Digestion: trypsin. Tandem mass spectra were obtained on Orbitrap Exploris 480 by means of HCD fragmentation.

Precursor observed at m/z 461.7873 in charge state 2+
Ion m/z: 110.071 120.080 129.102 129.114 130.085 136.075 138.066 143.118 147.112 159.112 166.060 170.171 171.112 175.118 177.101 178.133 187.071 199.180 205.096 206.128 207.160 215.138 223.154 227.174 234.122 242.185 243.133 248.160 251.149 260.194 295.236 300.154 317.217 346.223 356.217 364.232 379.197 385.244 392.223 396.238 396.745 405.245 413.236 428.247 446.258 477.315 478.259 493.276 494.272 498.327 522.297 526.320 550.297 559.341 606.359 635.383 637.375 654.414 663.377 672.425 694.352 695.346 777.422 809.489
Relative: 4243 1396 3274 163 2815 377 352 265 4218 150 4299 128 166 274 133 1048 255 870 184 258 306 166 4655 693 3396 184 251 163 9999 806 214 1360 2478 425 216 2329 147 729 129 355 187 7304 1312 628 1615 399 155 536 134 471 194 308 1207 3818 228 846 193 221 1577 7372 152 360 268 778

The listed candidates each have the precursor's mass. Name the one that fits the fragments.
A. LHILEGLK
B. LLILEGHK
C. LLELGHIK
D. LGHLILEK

A
Totals of matched b and y ions: 13 for A, 4 for B, 8 for C and 4 for D.

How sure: almost certain
Assignments: {"b2": 251.149, "y6": 672.425, "y7++": 405.245, "a2": 223.154, "immonium H": 110.071, "y1": 147.112, "y5": 559.341, "y1-H2O": 129.102, "y1-NH3": 130.085, "y3": 317.217, "b3": 364.232, "y4": 446.258, "b6": 663.377, "int LEG": 300.154, "int ILEG": 413.236, "int IL-CO": 199.180, "a6": 635.383, "y2": 260.194, "y7": 809.489, "int IL": 227.174, "y4-H2O": 428.247, "int HILE": 493.276, "b3-H2O": 346.223, "b4": 477.315, "y7-H2O++": 396.238, "int GL-CO": 143.118, "int EG": 187.071, "int LE": 243.133, "b5": 606.359, "y6-H2O": 654.414, "int ILE": 356.217, "y2-H2O": 242.185, "int GL": 171.112, "int LE-CO": 215.138}